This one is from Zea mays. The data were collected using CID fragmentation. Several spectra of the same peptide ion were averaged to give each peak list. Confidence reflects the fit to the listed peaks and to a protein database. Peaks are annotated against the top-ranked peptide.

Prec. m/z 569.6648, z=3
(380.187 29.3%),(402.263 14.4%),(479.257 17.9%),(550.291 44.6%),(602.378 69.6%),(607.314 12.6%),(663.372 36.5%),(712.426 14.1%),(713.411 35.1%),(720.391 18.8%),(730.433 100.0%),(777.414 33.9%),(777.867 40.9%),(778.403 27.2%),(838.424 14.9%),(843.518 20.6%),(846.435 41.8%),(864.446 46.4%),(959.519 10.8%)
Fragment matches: y4 (402.263); y6 (602.378); y7 (730.433); y8 (843.518); b3 (380.187); b4 (479.257); b5 (550.291); b6 (663.372); b7 (720.391); b8 (777.414); b9 (864.446); y7-H2O (712.426); y7-NH3 (713.411); b9-H2O (846.435); b10-H2O (959.519)
Suggested sequence: EHLVALGGSLQSIAIAK
Estimated confidence: near certain
PTMs: none | Molecular formula: C76H131N21O23 | Monoisotopic mass: 1705.9727 Da | Bonds covered: 10 of 16 | Residues whose order the peaks leave open: E1-L3, S12-I13, A14-K17